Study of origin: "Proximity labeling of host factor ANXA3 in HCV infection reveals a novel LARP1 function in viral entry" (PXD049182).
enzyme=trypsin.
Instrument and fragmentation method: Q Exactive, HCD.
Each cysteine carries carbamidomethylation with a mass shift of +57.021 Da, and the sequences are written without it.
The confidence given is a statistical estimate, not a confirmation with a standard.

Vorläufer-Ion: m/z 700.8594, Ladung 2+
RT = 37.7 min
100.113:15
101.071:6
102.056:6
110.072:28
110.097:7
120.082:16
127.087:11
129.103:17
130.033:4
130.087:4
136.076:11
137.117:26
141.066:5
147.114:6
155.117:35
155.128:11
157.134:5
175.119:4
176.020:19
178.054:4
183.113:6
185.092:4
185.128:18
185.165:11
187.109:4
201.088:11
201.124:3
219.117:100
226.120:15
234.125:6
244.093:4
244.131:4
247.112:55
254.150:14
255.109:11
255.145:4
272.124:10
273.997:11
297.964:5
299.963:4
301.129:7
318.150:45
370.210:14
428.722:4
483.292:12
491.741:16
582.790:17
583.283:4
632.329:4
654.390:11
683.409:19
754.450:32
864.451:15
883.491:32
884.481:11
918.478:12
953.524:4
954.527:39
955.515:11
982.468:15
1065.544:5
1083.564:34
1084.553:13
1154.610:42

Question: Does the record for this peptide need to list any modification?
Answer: Yes, it bears oxidation on M1 and a heavy SILAC label on R13.

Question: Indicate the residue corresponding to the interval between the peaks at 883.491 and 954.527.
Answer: Observed 71.036, residue mass 71.037, matched to alanine (A).

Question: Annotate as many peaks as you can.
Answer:
ion	m/z
y1	185.128
y3	370.210
y4	483.292
y6	683.409
y7	754.450
y8	883.491
y9	954.527
y10	1083.564
y11	1154.610
b2	247.112
b3	318.150
b2-CH4SO	183.113
b3-CH4SO	254.150
a2	219.117
int AE	201.088
int TV	201.124
int AEA	272.124
Imm-Q	101.071
Imm-E	102.056

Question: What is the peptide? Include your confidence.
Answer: M(ox)VAEAEATVLGQR(+10) [99%]

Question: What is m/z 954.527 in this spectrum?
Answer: The ion y9 gives the peak at m/z 954.527; it corresponds to the last 9 residues (AEATVLGQR), charge 1+.

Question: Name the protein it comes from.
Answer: Cingulin (CGN, Q9P2M7, Homo sapiens), residues 705 to 717.